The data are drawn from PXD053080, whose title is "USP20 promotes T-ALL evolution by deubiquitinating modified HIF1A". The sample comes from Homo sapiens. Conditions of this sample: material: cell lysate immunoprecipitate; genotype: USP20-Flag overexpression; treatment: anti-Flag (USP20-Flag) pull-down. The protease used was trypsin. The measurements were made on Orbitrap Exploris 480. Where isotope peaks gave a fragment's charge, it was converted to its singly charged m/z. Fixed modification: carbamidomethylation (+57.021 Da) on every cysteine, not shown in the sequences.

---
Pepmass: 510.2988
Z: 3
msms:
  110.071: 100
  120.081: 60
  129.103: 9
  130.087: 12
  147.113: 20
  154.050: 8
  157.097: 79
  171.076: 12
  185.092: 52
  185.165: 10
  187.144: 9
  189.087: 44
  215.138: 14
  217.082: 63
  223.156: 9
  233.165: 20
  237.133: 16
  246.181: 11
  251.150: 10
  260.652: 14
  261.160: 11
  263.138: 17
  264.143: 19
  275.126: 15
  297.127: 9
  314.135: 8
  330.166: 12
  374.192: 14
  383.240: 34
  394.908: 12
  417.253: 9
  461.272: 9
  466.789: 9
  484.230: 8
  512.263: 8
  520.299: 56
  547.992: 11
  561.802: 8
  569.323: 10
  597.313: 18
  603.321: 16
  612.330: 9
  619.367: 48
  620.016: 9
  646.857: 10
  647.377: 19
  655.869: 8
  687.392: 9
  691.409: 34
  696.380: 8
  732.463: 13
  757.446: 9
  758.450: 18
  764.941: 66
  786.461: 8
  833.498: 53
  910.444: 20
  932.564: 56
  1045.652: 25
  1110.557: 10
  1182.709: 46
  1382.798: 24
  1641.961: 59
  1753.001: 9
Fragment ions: 147.11 [y1], 246.18 [y2], 383.24 [y3], 520.30 [y4], 260.65 [y4 2+], 619.37 [y5], 833.50 [y7], 417.25 [y7 2+], 932.56 [y8], 466.79 [y8 2+], 1045.65 [y9], 1182.71 [y10], 394.91 [y10 3+], 691.41 [y12 2+], 461.27 [y12 3+], 484.23 [b4], 597.31 [b5], 696.38 [b6], 129.10 [y1-H2O], 130.09 [y1-NH3], 647.38 [y11-NH3 2+], 569.32 [a5], 764.94 [precursor 2+], 187.14 [TI-CO internal], 215.14 [TI internal], 223.16 [HI-CO internal], 237.13 [VH internal], 251.15 [HI internal], 275.13 [HH internal], 374.19 [VHH internal], 110.07 [Imm-H], 120.08 [Imm-F]
Interpretation: FAQHIVTIVHHVK
How sure: secure
Modified residues: none | Monoisotopic mass: 1527.8674 Da | Error: +4.7 ppm | Source protein: Thyroid hormone receptor-associated protein 3 (THRAP3, Q9Y2W1) | Residues: 627-639 | Protein's organism: Homo sapiens | Measured neutral mass: 1527.875 Da | Peptide ends: one end was not made by the enzyme | Order not fixed by the main ion series: A2-Q3, T7-I8